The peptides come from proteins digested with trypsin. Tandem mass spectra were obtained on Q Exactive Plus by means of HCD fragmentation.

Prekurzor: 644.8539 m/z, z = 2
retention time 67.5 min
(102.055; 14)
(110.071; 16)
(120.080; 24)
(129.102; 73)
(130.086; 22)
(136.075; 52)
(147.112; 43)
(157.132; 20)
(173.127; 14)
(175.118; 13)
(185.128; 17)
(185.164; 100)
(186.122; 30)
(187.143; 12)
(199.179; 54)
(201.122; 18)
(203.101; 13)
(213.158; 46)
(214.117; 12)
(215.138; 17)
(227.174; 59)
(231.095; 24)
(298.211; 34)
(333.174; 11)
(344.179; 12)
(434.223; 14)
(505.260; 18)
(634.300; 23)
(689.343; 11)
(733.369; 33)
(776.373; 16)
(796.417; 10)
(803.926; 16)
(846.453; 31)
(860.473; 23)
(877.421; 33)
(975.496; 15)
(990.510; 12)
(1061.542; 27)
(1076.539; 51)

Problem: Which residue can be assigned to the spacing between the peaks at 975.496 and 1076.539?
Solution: The residue matching the gap of 101.043 is threonine (T), residue mass 101.048.

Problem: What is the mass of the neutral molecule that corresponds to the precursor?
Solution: First m/z − 1.00728, then × 2: 1287.693 Da.

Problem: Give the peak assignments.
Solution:
  147.112 y(1)
  333.174 y(3)
  434.223 y(4)
  505.260 y(5)
  634.300 y(6)
  733.369 y(7)
  846.453 y(8)
  975.496 y(9)
  1076.539 y(10)
  213.158 b(2)
  129.102 y(1)-H2O
  130.086 y(1)-NH3
  185.164 a(2)
  344.179 internal-TEL
  102.055 imm. E

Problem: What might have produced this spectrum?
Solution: IVTELVQ[Deamidated]ATGEK [very strong]

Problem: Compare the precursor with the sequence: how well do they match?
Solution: Error in ppm: +0.8 (calculated m/z 644.8534).

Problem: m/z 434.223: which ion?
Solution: Ion: y(4). m/z: 434.223. Corresponds to the last 4 residues (TGEK), charge 1+.

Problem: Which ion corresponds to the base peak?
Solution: Peak m/z 185.164 -> a(2): the first 2 residues (IV), charge 1+, minus CO.